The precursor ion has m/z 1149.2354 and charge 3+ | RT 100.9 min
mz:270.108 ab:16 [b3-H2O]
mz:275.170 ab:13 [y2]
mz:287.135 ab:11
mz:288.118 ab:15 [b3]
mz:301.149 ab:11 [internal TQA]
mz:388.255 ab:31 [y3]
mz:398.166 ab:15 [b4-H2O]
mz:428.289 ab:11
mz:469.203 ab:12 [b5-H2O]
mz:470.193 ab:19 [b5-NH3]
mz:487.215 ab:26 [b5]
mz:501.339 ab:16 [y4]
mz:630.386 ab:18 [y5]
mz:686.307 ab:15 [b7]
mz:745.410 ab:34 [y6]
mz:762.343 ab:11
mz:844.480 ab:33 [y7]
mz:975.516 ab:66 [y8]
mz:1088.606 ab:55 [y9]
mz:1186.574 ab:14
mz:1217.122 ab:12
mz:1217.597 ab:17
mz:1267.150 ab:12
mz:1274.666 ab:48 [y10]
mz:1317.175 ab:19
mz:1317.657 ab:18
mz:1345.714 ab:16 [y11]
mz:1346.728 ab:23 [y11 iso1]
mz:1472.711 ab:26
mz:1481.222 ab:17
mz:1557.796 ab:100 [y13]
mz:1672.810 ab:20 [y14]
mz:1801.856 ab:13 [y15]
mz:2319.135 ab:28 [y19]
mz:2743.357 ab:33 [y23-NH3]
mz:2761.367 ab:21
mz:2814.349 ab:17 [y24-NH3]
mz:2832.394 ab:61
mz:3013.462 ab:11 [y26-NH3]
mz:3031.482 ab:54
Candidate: GETQAQAQTVLNQFKEDPDAWLMVDEILQK - confident, 99%
Calculated monoisotopic mass: 3444.6871 Da
Explained intensity: 70%
Bond coverage: 17 of 29
Protein: Importin N-terminal domain-containing protein (SMACR_02502, A0A8S8ZG42)
Protein positions: 20-49
Species: Sordaria macrospora
Residues the ladder does not order: G1-T3, Q4-A5, Q6-A7, Q8-L11, N12-K15, P18-D19, Q29-K30

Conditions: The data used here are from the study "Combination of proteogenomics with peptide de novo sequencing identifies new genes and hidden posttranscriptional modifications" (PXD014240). The sample is from Sordaria macrospora. The sample: strain: R19027 (wild type); genotype: wild type; genome: PRJNA391581; material: mycelium; time: 7 days; medium: BMM liquid medium; method: trypsin digestion, pH 8. Peptides were generated by digestion with trypsin.